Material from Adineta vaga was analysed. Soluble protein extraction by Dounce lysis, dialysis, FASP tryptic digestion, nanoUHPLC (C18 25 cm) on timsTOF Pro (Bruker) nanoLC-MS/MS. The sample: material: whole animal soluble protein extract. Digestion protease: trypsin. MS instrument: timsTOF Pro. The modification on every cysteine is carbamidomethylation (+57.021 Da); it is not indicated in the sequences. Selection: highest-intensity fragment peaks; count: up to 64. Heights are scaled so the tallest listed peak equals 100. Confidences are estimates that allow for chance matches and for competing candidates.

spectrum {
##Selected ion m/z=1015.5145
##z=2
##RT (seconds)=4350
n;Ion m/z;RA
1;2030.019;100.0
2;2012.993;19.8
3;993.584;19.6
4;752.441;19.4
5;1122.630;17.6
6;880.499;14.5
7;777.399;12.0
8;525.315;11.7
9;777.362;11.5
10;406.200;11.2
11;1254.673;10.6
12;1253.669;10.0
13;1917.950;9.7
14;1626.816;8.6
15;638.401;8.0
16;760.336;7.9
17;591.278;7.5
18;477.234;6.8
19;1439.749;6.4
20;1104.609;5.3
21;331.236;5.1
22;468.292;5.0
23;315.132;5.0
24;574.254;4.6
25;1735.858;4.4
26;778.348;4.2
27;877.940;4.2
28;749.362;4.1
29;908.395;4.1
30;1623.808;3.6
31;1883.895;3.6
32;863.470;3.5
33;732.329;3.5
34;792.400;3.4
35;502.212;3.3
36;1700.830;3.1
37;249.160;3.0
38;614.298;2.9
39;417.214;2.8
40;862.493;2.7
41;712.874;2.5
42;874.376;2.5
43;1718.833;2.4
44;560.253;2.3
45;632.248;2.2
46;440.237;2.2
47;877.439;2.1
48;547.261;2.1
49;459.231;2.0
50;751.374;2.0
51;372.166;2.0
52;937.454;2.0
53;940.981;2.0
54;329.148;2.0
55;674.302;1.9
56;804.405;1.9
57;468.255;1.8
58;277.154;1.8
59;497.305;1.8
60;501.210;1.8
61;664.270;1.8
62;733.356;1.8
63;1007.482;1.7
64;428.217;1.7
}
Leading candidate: LYEANWMELQNLGHIAK, 0.99
PTMs: none
Calculated mass: 2029.0091 Da
Precursor mass error: +2.6 ppm
Explained intensity: 77%
Measured neutral mass: 2029.014 Da
Order taken from the database: L1-Y2, I15-A16
Ion assignments:
mz,ion
249.16,a2
277.15,b2
315.13,int EAN
331.24,y3
372.17,int ANW
406.20,b3
468.29,y4
477.23,b4
501.21,int EANW
525.32,y5
560.25,int WMEL
574.25,b5-NH3
591.28,b5
638.40,y6
749.36,a6
752.44,y7
760.34,b6-NH3
777.36,b6
777.40,y13^2
804.41,y14-NH3^2
863.47,y8-NH3
877.44,y15^2
877.94,y15^2 iso1
880.50,y8
908.40,b7
993.58,y9
1104.61,y10-H2O
1122.63,y10
1253.67,y11
1254.67,y11 iso1
1439.75,y12
1735.86,y15-H2O
1883.90,b16
2030.02,parent